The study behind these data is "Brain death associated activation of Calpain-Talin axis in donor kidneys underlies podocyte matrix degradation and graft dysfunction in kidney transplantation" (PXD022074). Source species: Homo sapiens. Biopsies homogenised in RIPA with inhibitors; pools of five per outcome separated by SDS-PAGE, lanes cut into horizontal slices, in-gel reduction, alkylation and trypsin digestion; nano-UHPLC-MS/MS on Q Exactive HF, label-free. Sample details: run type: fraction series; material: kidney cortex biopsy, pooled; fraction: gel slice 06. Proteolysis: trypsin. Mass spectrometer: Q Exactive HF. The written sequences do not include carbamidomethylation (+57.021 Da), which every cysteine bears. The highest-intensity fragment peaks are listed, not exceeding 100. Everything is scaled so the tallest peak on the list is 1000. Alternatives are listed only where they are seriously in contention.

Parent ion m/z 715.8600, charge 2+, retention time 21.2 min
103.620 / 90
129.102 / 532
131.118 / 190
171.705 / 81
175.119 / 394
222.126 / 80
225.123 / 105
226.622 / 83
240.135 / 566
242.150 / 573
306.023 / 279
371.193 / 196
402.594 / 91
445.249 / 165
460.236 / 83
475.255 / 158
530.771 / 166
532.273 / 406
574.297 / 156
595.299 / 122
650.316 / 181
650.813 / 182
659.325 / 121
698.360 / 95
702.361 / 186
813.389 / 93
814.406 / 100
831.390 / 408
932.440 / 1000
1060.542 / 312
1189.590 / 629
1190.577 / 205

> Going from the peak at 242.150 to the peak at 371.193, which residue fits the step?
Measured gap 129.043 versus residue mass 129.043: a match to glutamate (E).

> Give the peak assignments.
175.12 [y1] | 225.12 [b2-NH3] | 242.15 [b2] | 371.19 [b3] | 445.25 [y4] | 530.77 [y9^2] | 574.30 [y5] | 595.30 [y10^2] | 650.32 [y11-H2O^2] | 650.81 [y11-NH3^2] | 659.33 [y11^2] | 702.36 [y6] | 813.39 [y7-H2O] | 831.39 [y7] | 932.44 [y8] | 1060.54 [y9] | 1189.59 [y10]

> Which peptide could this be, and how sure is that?
LQEKTEQEAAQR (0.90)